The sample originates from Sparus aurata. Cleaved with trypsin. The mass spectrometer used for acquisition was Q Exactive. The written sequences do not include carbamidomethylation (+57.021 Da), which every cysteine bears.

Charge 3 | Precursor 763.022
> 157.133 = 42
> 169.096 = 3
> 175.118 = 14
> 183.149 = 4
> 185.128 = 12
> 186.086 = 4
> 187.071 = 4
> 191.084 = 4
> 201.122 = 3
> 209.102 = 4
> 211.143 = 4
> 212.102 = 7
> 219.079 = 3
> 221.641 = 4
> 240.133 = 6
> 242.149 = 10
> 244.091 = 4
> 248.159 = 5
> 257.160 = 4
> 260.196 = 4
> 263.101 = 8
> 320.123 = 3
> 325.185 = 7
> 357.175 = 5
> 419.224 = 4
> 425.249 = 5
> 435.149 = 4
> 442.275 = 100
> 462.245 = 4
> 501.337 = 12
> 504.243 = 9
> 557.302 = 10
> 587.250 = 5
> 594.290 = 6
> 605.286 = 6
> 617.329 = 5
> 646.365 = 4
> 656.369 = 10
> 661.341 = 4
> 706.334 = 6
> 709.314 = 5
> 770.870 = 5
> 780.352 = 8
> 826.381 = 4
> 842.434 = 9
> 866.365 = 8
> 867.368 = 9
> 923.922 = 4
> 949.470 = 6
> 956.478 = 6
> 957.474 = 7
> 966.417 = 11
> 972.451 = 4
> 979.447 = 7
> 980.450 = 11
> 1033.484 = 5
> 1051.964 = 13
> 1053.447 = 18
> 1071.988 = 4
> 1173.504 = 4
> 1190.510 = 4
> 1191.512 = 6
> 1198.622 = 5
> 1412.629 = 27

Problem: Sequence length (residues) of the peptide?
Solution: 21 residues.

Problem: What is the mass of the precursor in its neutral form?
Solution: It comes to 2286.044 Da, via (m/z − 1.00728) × 3.

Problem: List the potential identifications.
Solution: AIGDFDQKPYVSGEADCSVTK - firm, 99%

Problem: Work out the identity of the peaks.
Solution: y2 = 248.16 | y5 = 594.29 | y6 = 709.31 | y7 = 780.35 | y9 = 966.42 | y10 = 1053.45 | y13 = 1412.63 | y14++ = 770.87 | y19++ = 1051.96 | b2 = 185.13 | b3 = 242.15 | b4 = 357.18 | b5 = 504.24 | y15-NH3++ = 826.38 | a2 = 157.13 | internal-GDF = 320.12 | internal-GDFD = 435.15

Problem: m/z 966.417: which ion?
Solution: The peak at m/z 966.417 is assigned to y9, which represents the last 9 residues (GEADCSVTK), charge 1+.

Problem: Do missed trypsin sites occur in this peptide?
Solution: No, none.

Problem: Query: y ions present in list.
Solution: y2, y5, y6, y7, y9, y10, y13, y14 and y19.

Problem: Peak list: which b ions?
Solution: b2, b3, b4 and b5.